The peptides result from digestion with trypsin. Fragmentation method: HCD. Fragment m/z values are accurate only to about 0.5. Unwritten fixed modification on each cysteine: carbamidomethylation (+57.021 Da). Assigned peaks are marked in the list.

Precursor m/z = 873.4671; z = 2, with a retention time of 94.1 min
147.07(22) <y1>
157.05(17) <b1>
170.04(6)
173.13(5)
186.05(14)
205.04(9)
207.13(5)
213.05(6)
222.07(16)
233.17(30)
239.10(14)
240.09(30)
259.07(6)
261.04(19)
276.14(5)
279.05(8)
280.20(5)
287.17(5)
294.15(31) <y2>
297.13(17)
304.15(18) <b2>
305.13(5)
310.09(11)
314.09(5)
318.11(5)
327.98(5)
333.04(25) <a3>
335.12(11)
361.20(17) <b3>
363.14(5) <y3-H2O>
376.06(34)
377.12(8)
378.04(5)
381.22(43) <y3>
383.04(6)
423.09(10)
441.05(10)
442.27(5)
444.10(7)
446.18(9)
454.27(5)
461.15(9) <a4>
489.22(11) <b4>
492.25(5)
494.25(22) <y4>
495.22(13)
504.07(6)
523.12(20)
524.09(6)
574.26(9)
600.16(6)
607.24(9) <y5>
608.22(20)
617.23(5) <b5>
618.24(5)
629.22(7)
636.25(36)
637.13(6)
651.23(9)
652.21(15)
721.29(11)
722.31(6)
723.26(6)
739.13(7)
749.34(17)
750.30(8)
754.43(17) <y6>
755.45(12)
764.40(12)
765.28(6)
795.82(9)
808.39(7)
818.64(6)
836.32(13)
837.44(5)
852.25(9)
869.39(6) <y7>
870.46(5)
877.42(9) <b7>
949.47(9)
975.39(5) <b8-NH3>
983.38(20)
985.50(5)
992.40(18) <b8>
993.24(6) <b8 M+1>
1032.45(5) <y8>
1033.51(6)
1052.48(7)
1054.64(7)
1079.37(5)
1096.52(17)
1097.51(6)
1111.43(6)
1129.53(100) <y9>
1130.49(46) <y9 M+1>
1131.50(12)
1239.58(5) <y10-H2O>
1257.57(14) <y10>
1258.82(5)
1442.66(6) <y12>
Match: (carb)-LFGQKPYDFLLSFK
ID confidence: fairly confident
PTMs: carbamylation on the N-terminus | Formula: C86H124N18O21 | Intensity explained: 39% | Bond coverage: 13 of 13 | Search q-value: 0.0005 | Residues the ladder does not order: none